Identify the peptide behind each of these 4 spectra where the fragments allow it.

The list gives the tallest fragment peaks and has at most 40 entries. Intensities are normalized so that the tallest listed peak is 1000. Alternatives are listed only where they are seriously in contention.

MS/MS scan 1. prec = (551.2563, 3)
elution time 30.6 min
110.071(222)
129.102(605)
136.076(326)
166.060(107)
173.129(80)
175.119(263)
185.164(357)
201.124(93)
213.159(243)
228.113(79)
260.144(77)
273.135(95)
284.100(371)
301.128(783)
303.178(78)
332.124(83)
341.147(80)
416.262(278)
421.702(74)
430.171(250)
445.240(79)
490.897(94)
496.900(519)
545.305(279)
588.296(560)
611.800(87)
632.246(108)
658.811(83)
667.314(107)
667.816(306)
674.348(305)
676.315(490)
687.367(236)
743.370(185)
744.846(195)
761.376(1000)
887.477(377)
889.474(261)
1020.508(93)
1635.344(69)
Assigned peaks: 175.12 is y(1); 303.18 is y(2); 416.26 is y(3); 545.31 is y(4); 674.35 is y(5); 761.38 is y(6); 889.47 is y(7); 445.24 is y(7)^2; 611.80 is y(9)^2; 676.32 is y(10)^2; 744.85 is y(11)^2; 496.90 is y(11)^3; 301.13 is b(2); 430.17 is b(3); 743.37 is y(6)-H2O; 667.31 is y(10)-H2O^2; 273.14 is a(2); 110.07 is imm H; 136.08 is imm Y
Assignment: YHEWM(+15.99)KSEELQR
Assignment confidence: likely, 80%
Next best: YHEW(+15.99)MKSEELQR - long shot, 20%
Localization is not certain.
Species: Homo sapiens | Measured neutral mass: 1650.747 Da

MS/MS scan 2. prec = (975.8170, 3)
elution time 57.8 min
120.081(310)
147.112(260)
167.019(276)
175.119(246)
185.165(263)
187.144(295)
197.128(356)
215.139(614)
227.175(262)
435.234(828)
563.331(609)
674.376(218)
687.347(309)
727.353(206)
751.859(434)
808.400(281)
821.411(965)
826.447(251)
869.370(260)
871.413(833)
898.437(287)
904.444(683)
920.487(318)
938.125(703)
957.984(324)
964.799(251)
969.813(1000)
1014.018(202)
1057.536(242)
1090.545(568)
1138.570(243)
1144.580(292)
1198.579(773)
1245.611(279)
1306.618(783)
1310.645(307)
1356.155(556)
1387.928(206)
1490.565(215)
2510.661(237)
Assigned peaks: 175.12 is y(1); 435.23 is y(3); 563.33 is y(4); 821.41 is y(6); 920.49 is y(7); 1057.54 is y(8); 1144.58 is y(9); 1245.61 is y(10); 687.35 is y(11)^2; 751.86 is y(12)^2; 808.40 is y(13)^2; 957.98 is y(15)^2; 1090.55 is y(17)^2; 1198.58 is y(19)^2; 1306.62 is y(21)^2; 871.41 is y(21)^3; 1356.16 is y(22)^2; 904.44 is y(22)^3; 938.13 is y(23)^3; 215.14 is b(2); 1310.65 is b(11); 197.13 is b(2)-H2O; 187.14 is a(2); 969.81 is p-H2O^3; 227.18 is int LL
Assignment: LTVSESEHQWLLEQTSHVEEKPYR
Assignment confidence: near certain, 99%
Precursor error: -0.4 ppm | Matched intensity: 78% | Species: Homo sapiens | Measured neutral mass: 2924.429 Da

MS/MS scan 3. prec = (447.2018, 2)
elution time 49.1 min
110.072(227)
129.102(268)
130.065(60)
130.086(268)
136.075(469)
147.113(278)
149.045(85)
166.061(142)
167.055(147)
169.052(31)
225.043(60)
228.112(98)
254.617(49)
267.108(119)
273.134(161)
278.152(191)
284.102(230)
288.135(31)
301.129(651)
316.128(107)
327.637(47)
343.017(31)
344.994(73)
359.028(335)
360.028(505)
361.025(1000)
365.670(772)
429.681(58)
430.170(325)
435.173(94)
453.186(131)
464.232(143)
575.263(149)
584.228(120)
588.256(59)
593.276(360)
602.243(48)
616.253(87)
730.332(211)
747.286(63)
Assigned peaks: 147.11 is y(1); 278.15 is y(2); 464.23 is y(3); 593.28 is y(4); 730.33 is y(5); 365.67 is y(5)^2; 301.13 is b(2); 430.17 is b(3); 616.25 is b(4); 747.29 is b(5); 129.10 is y(1)-H2O; 130.09 is y(1)-NH3; 575.26 is y(4)-H2O; 288.14 is y(4)-H2O^2; 273.13 is a(2); 588.26 is a(4); 267.11 is int HE; 316.13 is int EW; 453.19 is int HEW; 584.23 is int HEWM; 110.07 is imm H; 136.08 is imm Y
Assignment: YHEWMK
Assignment confidence: near certain, 99%
Precursor error: -1.2 ppm | Matched intensity: 63% | Species: Homo sapiens | Measured neutral mass: 892.389 Da

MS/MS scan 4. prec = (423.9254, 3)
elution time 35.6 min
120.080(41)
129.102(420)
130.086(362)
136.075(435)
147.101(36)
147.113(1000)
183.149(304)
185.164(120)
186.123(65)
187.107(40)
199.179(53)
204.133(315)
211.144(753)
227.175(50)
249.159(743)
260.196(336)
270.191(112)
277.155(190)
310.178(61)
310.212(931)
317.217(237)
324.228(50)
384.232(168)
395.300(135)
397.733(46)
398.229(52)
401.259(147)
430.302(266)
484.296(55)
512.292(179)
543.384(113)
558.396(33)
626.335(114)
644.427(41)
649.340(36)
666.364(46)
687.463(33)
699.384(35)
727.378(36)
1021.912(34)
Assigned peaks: 147.11 is y(1); 204.13 is y(2); 317.22 is y(3); 430.30 is y(4); 543.38 is y(5); 644.43 is y(6); 270.19 is b(2); 384.23 is b(3); 512.29 is b(4); 626.34 is b(5); 727.38 is b(6); 129.10 is y(1)-H2O; 130.09 is y(1)-NH3; 186.12 is y(2)-H2O; 187.11 is y(2)-NH3; 484.30 is a(4); 699.38 is a(6)
Assignment: RLNQNTLLLGK
Assignment confidence: near certain, 99%
Precursor error: -1.7 ppm | Matched intensity: 43% | Species: Homo sapiens | Measured neutral mass: 1268.754 Da

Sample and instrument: Sample: Homo sapiens. Digested with trypsin. Fragmented by HCD.